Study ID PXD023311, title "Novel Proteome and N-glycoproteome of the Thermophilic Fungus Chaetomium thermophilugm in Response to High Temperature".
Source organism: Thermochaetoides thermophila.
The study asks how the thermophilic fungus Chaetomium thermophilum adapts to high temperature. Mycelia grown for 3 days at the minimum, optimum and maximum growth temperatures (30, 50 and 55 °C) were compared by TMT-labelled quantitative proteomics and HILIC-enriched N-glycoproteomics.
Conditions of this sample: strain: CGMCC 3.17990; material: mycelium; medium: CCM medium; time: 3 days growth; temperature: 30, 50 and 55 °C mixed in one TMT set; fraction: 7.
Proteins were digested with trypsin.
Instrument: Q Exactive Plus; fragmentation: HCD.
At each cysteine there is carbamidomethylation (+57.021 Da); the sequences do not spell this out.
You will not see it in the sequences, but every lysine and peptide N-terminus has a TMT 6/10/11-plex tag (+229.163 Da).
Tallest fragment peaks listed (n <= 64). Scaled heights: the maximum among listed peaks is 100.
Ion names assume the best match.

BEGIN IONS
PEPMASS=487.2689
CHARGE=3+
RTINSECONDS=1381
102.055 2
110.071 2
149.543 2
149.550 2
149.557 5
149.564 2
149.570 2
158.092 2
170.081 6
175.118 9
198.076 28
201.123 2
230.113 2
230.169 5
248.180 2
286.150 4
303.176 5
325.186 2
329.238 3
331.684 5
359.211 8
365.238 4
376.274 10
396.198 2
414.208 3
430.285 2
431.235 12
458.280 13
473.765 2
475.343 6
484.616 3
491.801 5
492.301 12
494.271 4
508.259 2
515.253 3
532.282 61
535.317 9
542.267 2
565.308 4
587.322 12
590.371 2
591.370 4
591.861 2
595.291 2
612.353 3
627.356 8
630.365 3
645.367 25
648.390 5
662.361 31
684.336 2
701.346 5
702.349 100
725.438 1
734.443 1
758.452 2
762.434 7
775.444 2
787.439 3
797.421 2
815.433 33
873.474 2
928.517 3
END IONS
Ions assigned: 102.055 [imm E], 158.092 [y(1)-NH3], 175.118 [y(1)], 230.113 [TQ internal], 230.169 [whole tag], 286.150 [y(2)-NH3], 303.176 [y(2)], 359.211 [b(1)], 414.208 [y(3)-NH3], 430.285 [a(2)], 431.235 [y(3)], 458.280 [b(2)], 515.253 [y(4)-NH3], 532.282 [y(4)], 587.322 [b(3)], 627.356 [y(5)-H2O], 645.367 [y(5)], 684.336 [b(4)-H2O], 702.349 [b(4)], 758.452 [y(6)], 787.439 [a(5)], 797.421 [b(5)-H2O], 815.433 [b(5)], 873.474 [y(7)], 928.517 [b(6)]
Assignment: EVEDLLTQQR
How sure: 99%
Modifications: only the fixed ones
Elemental formula: C59[13C]4H107N16[15N]O22
Monoisotopic mass: 1458.7881 Da
Share of listed intensity explained: 63%
Bond coverage: 9 of 9
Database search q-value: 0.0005
Species: Chaetomium thermophilum